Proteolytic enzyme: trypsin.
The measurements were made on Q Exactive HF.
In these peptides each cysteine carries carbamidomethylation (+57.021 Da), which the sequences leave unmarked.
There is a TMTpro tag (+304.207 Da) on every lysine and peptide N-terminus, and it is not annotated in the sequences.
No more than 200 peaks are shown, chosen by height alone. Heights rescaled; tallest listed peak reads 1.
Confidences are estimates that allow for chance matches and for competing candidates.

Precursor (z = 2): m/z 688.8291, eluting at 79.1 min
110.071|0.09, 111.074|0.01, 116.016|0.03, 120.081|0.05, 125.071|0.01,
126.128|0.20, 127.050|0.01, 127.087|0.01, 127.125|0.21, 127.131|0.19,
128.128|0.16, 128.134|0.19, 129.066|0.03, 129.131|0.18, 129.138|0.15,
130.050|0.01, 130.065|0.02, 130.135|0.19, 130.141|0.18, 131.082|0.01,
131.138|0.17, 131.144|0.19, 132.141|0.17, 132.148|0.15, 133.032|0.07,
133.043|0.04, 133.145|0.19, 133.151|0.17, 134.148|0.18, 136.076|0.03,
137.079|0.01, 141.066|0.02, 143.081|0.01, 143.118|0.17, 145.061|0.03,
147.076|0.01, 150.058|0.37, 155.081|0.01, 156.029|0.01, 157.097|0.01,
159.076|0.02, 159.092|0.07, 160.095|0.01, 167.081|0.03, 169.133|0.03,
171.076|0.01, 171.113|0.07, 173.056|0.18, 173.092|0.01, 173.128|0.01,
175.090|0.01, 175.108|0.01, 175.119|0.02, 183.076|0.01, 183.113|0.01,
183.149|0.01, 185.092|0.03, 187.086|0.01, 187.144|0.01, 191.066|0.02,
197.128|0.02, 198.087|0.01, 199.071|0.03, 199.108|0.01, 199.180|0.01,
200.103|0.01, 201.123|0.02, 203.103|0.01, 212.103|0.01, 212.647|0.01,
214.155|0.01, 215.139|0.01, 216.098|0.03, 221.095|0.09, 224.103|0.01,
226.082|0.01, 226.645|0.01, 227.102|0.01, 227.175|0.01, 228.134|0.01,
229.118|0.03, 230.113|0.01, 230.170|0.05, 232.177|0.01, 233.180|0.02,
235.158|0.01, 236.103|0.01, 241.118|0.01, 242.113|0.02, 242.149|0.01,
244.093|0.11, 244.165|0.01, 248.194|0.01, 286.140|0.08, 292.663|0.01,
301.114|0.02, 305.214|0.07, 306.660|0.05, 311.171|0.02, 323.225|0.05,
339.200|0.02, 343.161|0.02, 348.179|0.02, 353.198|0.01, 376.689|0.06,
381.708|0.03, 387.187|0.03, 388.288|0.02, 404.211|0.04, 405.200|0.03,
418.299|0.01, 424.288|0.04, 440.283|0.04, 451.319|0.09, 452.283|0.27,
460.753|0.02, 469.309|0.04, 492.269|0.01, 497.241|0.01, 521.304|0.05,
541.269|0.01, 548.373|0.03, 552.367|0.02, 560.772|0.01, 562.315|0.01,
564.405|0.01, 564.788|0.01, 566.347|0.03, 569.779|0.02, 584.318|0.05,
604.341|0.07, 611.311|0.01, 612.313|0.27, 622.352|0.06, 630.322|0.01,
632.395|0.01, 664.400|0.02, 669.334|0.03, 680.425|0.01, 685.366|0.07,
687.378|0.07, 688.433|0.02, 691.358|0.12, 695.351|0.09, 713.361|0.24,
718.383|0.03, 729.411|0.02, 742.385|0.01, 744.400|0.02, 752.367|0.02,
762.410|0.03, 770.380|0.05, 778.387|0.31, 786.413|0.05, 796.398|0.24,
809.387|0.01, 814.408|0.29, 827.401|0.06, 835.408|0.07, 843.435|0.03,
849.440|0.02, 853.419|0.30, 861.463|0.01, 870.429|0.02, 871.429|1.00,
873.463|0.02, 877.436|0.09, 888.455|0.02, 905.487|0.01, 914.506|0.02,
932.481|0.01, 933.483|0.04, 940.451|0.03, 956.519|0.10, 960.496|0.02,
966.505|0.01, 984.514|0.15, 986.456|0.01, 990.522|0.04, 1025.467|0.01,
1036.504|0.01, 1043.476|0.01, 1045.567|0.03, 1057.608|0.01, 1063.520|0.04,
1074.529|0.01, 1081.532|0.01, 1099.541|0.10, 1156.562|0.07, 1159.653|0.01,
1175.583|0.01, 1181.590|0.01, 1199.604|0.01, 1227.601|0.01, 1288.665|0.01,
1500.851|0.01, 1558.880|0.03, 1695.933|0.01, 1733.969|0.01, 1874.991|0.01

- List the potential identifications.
  FCTTGIDGAM
Confidence in the match: 99%

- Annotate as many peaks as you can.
  150.06: y1 | 221.10: y2 | 452.28: b1 | 612.31: b2 | 713.36: b3 | 814.41: b4 | 871.43: b5 | 984.51: b6 | 1099.54: b7 | 1156.56: b8 | 1227.60: b9 | 695.35: b3-H2O | 796.40: b4-H2O | 853.42: b5-H2O | 966.51: b6-H2O | 1081.53: b7-H2O | 424.29: a1 | 584.32: a2 | 685.37: a3 | 786.41: a4 | 843.44: a5 | 956.52: a6 | 1199.60: a9 | 129.07: int(GA) | 131.08: int(TG-CO) | 141.07: int(TG-H2O) | 143.12: int(GI-CO) | 145.06: int(DG-CO) | 159.08: int(TG) | 171.11: int(GI) | 173.06: int(DG) | 175.11: int(TT-CO) | 185.09: int(TT-H2O) | 201.12: int(ID-CO) | 203.10: int(TT) | 229.12: int(ID) | 244.09: int(DGA) | 286.14: int(GID) | 343.16: int(GIDG) | 387.19: int(TGID) | 120.08: imm F | 133.04: imm C(cam) | 305.21: whole tag | 126.13: reporter ion | 127.13: reporter ion | 127.13: reporter ion | 128.13: reporter ion | 128.13: reporter ion | 129.13: reporter ion | 129.14: reporter ion | 130.14: reporter ion | 130.14: reporter ion | 131.14: reporter ion | 131.14: reporter ion | 132.14: reporter ion | 132.15: reporter ion | 133.15: reporter ion | 133.15: reporter ion | 134.15: reporter ion

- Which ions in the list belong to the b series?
  b1, b2, b3, b4, b5, b6, b7, b8 and b9.

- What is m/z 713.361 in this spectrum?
  You are looking at b3 at m/z 713.361, which corresponds to the first 3 residues (FCT), charge 1+.

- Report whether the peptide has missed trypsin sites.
  The peptide contains none.